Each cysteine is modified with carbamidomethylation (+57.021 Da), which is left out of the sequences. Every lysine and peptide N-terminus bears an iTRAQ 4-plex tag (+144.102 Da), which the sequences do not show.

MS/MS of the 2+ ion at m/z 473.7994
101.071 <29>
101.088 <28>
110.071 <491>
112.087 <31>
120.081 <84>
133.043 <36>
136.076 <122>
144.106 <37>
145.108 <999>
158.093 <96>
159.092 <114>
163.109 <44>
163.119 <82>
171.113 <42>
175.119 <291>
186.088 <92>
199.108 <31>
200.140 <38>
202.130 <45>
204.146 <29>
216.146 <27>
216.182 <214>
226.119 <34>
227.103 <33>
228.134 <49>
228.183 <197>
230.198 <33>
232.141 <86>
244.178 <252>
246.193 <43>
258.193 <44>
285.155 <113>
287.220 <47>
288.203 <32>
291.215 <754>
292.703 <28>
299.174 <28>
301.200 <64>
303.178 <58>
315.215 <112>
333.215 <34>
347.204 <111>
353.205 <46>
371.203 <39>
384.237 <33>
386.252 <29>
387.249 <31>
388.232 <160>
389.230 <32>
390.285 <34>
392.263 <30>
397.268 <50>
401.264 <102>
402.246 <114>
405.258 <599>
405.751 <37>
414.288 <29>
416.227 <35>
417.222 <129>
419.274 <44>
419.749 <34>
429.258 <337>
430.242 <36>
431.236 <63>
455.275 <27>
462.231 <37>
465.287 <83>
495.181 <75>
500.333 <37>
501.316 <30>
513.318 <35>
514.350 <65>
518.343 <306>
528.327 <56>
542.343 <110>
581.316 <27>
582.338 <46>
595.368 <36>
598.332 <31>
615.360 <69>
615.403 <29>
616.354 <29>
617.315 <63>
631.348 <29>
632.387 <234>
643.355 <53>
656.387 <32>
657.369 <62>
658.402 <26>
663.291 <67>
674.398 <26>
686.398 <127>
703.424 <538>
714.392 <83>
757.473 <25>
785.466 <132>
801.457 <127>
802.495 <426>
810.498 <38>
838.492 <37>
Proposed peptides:
* LGGGLGGK (confidence 80%)
Observed mass: 945.584 Da
Fragment annotation: intact tag = 145.108, GGL internal = 228.134, a1 = 230.198, b1 = 258.193, GGGL internal = 285.155, a2 = 287.220, y1 = 291.215, b2 = 315.215, y3-H2O = 387.249, y3-NH3 = 388.232, a4 = 401.264, y3 = 405.258, b4 = 429.258, precursor-NH3++ = 465.287, y4-H2O = 500.333, y4-NH3 = 501.316, a5 = 514.350, y4 = 518.343, b5 = 542.343, y6-NH3 = 615.360, y6 = 632.387, b7 = 656.387

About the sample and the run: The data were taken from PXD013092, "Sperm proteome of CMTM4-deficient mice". The biological source of the sample is Mus musculus. Experimental condition: material: sperm; itraq mix: Cmtm4 knockout and wild type. Proteins were cut into peptides with trypsin. The spectra were recorded on Q Exactive.